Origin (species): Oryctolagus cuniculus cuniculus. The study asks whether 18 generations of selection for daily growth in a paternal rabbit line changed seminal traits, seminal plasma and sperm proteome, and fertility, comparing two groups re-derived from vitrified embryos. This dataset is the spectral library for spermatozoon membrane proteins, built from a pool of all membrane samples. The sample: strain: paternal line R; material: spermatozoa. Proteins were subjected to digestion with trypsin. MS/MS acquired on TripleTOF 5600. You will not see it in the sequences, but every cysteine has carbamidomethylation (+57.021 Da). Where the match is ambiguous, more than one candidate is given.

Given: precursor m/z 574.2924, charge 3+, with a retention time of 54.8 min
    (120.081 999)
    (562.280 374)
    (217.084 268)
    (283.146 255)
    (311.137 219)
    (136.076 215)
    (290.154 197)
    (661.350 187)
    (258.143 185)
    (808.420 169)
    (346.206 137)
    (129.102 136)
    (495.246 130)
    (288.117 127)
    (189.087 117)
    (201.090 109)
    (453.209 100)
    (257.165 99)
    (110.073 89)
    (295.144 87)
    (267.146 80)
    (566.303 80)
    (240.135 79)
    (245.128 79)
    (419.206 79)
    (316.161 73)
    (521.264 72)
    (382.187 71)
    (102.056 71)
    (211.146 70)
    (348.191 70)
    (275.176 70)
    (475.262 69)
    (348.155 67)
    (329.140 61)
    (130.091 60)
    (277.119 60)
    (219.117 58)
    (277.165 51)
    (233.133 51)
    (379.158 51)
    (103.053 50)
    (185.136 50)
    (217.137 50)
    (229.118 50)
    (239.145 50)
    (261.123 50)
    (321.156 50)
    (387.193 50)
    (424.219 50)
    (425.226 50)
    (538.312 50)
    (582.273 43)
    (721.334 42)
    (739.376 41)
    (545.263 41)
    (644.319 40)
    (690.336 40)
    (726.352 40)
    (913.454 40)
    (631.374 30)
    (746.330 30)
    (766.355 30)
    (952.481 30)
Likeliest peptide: AAFYLAEFFVSEAQK
Confidence: confident
Modified residues: none
Monoisotopic mass: 1719.8508 Da
Error: +2.6 ppm
Share of listed intensity explained: 59%
Backbone bonds with an ion: 8 of 14
Taxon: Oryctolagus cuniculus
Observed mass: 1719.855 Da
Peaks accounted for: 275.176 (y2 +QK), 346.206 (y3 +A), 562.280 (y5 +SE), 661.350 (y6 +V), 808.420 (y7 +F), 290.154 (b3 +AAF), 453.209 (b4 +Y), 566.303 (b5 +L), 913.454 (b8 +AEF), 129.102 (y1-H2O), 258.143 (y2-NH3), 545.263 (y5-NH3), 644.319 (y6-NH3), 277.119 (internal EF), 283.146 (internal FY-CO), 288.117 (internal SEA), 295.144 (internal FF), 311.137 (internal FY), 348.155 (internal AEF), 348.191 (internal YLA), 102.056 (immonium E), 120.081 (immonium F), 136.076 (immonium Y)